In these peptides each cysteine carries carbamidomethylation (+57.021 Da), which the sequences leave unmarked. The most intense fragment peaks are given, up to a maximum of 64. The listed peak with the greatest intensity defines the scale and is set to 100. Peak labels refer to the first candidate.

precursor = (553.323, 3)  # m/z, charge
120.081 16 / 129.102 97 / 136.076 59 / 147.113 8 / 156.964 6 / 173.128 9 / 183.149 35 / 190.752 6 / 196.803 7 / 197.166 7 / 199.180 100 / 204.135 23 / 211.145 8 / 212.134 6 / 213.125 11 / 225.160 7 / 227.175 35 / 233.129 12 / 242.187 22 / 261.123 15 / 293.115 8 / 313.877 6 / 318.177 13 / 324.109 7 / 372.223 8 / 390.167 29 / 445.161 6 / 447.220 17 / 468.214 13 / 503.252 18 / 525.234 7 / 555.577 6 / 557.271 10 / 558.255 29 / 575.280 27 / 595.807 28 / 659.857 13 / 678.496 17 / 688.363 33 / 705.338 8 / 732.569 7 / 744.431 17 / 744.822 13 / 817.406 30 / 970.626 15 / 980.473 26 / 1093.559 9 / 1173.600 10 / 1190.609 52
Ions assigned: 129.102 y1-H2O, 136.076 Imm-Y, 147.113 y1, 183.149 int(PI-CO), 199.180 a2, 204.135 y2, 211.145 int(PI), 227.175 b2, 242.187 int(LK), 293.115 int(YE), 318.177 y3, 447.220 y4, 503.252 int(PIYE), 557.271 y5-H2O, 558.255 y5-NH3, 575.280 y5, 595.807 y10²⁺, 659.857 y11²⁺, 678.496 b6, 688.363 y6, 817.406 y7, 980.473 y8, 1093.559 y9, 1190.609 y10
Peptide: LILKPIYEIQENGK (high, 99%)
Modifications: none
Elemental formula: C77H128N18O22
Calculated monoisotopic mass: 1656.9451 Da
Backbone bonds with an ion: 12 of 13
Source protein: Glutaminase A (gtaA, Q2U4L7)
Protein positions: 406-419

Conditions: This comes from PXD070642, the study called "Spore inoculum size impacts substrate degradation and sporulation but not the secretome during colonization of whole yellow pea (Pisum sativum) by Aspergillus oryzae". Species in the dataset: Lathyrus oleraceus and Aspergillus oryzae RIB40. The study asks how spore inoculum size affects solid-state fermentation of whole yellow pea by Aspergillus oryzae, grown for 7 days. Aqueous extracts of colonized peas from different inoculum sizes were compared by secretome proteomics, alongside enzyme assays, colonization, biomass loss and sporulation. Conditions of this sample: material: aqueous extract of colonized pea; time: 7 days; medium: whole yellow pea (solid-state fermentation). Protein digestion was performed with trypsin. Instrument | Orbitrap Exploris 480.